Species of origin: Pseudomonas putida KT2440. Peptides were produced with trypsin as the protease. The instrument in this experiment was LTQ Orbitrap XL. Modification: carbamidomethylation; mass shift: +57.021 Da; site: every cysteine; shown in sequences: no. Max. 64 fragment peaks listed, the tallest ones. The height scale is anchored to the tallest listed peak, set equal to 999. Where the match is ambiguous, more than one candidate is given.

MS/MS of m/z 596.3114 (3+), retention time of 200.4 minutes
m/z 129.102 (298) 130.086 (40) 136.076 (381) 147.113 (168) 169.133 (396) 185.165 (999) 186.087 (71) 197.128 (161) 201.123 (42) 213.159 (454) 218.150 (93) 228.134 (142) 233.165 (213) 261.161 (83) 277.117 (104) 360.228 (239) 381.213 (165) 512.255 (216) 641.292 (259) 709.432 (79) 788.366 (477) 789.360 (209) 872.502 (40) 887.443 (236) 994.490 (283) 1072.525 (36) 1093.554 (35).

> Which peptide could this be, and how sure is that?
VIFLNQGQVFEMYAK
Estimated probability: 99%

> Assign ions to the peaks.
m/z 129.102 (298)[y1-H2O] 130.086 (40)[y1-NH3] 136.076 (381)[imm Y] 147.113 (168)[y1] 169.133 (396)[none] 185.165 (999)[a2] 186.087 (71)[int(QG)] 197.128 (161)[none] 201.123 (42)[y2-NH3] 213.159 (454)[b2] 218.150 (93)[y2] 228.134 (142)[int(LN)] 233.165 (213)[int(IF-CO)] 261.161 (83)[int(IF)] 277.117 (104)[int(FE)] 360.228 (239)[b3] 381.213 (165)[y3] 512.255 (216)[y4] 641.292 (259)[y5] 709.432 (79)[none] 788.366 (477)[y6] 789.360 (209)[none] 872.502 (40)[none] 887.443 (236)[y7] 994.490 (283)[none] 1072.525 (36)[y9] 1093.554 (35)[none].

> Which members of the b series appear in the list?
b2 and b3.